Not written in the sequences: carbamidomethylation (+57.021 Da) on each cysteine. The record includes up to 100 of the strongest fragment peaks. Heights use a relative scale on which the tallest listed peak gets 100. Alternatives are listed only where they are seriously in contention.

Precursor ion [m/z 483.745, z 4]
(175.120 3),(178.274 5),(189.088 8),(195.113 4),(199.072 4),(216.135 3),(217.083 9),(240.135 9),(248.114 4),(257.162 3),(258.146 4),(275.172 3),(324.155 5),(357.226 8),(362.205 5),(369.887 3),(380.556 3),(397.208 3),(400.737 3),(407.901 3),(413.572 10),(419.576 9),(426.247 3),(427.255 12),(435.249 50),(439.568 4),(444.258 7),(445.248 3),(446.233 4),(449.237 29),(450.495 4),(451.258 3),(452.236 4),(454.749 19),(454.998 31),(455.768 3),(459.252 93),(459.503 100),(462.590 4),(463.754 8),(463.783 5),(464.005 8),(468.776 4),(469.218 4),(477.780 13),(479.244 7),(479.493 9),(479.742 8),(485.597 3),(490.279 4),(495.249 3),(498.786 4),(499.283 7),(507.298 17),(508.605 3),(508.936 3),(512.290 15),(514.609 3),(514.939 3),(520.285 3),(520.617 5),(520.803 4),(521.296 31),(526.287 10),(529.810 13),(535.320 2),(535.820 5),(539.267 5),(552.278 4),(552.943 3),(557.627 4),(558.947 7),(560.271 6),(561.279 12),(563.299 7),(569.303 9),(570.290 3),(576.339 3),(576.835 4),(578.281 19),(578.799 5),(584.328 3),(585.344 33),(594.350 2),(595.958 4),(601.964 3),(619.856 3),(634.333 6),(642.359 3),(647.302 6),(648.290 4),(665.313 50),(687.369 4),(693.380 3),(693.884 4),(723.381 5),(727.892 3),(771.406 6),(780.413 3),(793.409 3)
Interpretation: RLSSLRAS[Phospho]TSKSESSQK
Confidence: highly likely
Alternative assignments: RLSS[Phospho]LRASTSKSESSQK (less likely)
The fragments leave the site open.
Modifications: phosphorylation on S8; Formula: C74H135N26O32P; Share of listed intensity explained: 57%; Bonds covered: 9 of 16
Peak labels, taking the likeliest candidate: 275.17 -> y2 +QK, 362.21 -> y3 +S, 449.24 -> y4 +S, 578.28 -> y5 +E, 665.31 -> y6 +S, 793.41 -> y7 +K, 397.21 -> y7(2+), 357.23 -> b3 +RLS, 444.26 -> b4 +S, 570.29 -> b10(2+), 634.33 -> b11(2+) +K, 452.24 -> b12(3+) +S, 495.25 -> b13(3+) +E, 595.96 -> b16(3+) +SSQ, 257.16 -> y2-H2O, 258.15 -> y2-NH3, 560.27 -> y5-H2O, 647.30 -> y6-H2O, 648.29 -> y6-NH3, 324.16 -> y6-H2O(2+), 426.25 -> b4-H2O, 427.26 -> b8-H3PO4(2+), 477.78 -> b9-H3PO4(2+), 521.30 -> b10-H3PO4(2+), 561.28 -> b10-H2O(2+), 585.34 -> b11-H3PO4(2+), 693.38 -> b13-H3PO4(2+), 780.41 -> b15-H3PO4(2+), 459.25 -> parent-H3PO4(4+), 479.24 -> parent-H2O(4+), 479.49 -> parent-NH3(4+), 189.09 -> int(TS), 199.07 -> int(SE-H2O), 216.14 -> int(SK), 217.08 -> int(SE), 459.50 -> parent-H3PO4(4+) M+1, 479.74 -> parent-NH3(4+) M+1, 693.88 -> b13-H3PO4(2+) M+1

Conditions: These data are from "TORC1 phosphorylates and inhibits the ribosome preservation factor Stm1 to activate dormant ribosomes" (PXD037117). Species listed for the study: Saccharomyces cerevisiae and Homo sapiens. The study asks how TORC1 controls dormant ribosomes held by the preservation factor Stm1 under rapamycin or nitrogen starvation, and whether TORC1 phosphorylates Stm1 on re-feeding; the mammalian ortholog SERBP1 is also studied. Experimental condition: extract: phosphopeptides (Fe(III)-IMAC enrichment). The spectra were recorded on Orbitrap Fusion Lumos.